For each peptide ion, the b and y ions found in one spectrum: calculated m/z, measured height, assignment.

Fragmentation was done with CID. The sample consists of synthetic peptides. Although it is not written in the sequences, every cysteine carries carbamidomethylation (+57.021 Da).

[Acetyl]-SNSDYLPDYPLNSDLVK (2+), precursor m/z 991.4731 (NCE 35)
331.125 1 b3
446.152 12 b4
474.292 1 y4
561.324 2 y5
582.301 2 y10(2+)
609.215 28 b5
630.827 2 y11(2+)
675.367 3 y6
687.369 3 y12(2+)
722.299 42 b6
768.901 2 y13(2+)
819.352 3 b7
826.414 2 y14(2+)
869.930 2 y15(2+)
885.504 36 y8
926.952 4 y16(2+)
934.379 2 b8
1048.567 6 y9
1097.442 17 b9
1163.594 2 y10
1194.495 1 b10
1260.647 100 y11
1307.579 1 b11
1373.731 10 y12
1421.622 2 b12
1835.833 2 b16

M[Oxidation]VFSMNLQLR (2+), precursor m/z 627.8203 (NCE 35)
247.111 17 b2
288.203 12 y2
394.180 36 b3
416.262 21 y3
481.212 7 b4
504.768 6 y8(2+)
529.346 12 y4
554.303 3 y9(2+)
612.252 7 b5
643.389 32 y5
726.295 5 b6
774.429 24 y6
839.379 10 b7
861.461 70 y7
967.438 7 b8
1008.530 100 y8
1080.522 7 b9
1107.598 2 y9

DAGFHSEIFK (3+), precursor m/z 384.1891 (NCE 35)
187.071 9 b2
372.651 13 b7(2+)
407.265 2 y3
454.237 12 y7(2+)
482.748 100 y8(2+)
518.267 3 y9(2+)

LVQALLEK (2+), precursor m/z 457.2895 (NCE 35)
147.113 2 y1
213.160 28 b2
276.155 3 y2
341.218 11 b3
351.213 14 y6(2+)
389.239 6 y3
400.747 5 y7(2+)
412.255 4 b4
502.324 5 y4
525.340 3 b5
573.361 22 y5
638.424 3 b6
701.419 100 y6
767.466 3 b7
800.488 4 y7

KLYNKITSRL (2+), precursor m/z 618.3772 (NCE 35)
242.186 11 b2
288.203 11 y2
359.235 19 y6(2+)
375.235 11 y3
380.739 7 b6(2+)
405.250 19 b3
416.256 15 y7(2+)
476.283 74 y4
497.788 48 y8(2+)
519.293 33 b4
552.830 100 b9(2+)
554.330 93 y9(2+)
589.367 93 y5
647.388 22 b5
717.462 37 y6
760.472 15 b6
831.505 30 y7
994.568 89 y8
1107.652 11 y9

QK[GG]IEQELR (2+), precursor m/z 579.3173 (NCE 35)
175.119 22 y1
288.203 70 y2
371.204 12 b2
394.219 2 y6(2+)
417.246 70 y3
484.288 12 b3
492.261 3 b7(2+)
515.288 13 y7(2+)
545.304 56 y4
613.330 3 b4
674.347 94 y5
741.389 7 b5
787.431 100 y6
870.432 13 b6
983.516 17 b7
1029.569 1 y7